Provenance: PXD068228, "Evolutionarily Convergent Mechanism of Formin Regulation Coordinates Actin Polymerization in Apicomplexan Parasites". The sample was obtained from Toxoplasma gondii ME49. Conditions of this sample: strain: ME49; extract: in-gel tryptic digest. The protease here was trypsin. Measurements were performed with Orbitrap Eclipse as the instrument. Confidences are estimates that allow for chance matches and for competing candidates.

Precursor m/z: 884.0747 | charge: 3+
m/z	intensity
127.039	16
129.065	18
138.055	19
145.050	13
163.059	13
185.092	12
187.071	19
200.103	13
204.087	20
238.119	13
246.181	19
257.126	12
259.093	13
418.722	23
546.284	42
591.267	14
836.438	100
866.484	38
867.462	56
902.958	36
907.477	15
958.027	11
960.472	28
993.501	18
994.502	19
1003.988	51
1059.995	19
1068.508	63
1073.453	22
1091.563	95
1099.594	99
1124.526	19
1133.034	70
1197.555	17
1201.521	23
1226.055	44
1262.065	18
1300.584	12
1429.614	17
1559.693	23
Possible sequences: {"GAAGEEESDARQPSSSPSAPC[Carbamidomethyl]SFVVK": 0.99}
Elemental formula: C109H172N32O43S
Calculated monoisotopic mass: 2649.1977 Da
Mass error: +1.7 ppm
Explained intensity: 68%
From protein: Brix domain-containing protein (TGME49_273840, S8GA78)
Position in protein: 17-42
Taxon: Toxoplasma gondii
Observed mass: 2649.202 Da
Order not shown by the fragments: G1-A2, A10-R11, P13-S16, P20-V24, V25-K26
Matched peaks: {"b2": 129.065, "internal-PS": 185.092, "internal-GE": 187.071, "b3": 200.103, "y2": 246.181, "b4": 257.126, "internal-EE": 259.093, "y7^2+": 418.722, "y10^2+": 546.284, "internal-PC[Carbamidomethyl]SFV": 591.267, "y7": 836.438, "y17^2+": 902.958, "y8": 907.477, "y18^2+": 960.472, "y9": 994.502, "y19^2+": 1003.988, "y20-17^2+": 1059.995, "y20^2+": 1068.508, "b11": 1073.453, "y10": 1091.563, "y21-17^2+": 1124.526, "y21^2+": 1133.034, "y22^2+": 1197.555, "b12": 1201.521, "y23^2+": 1226.055}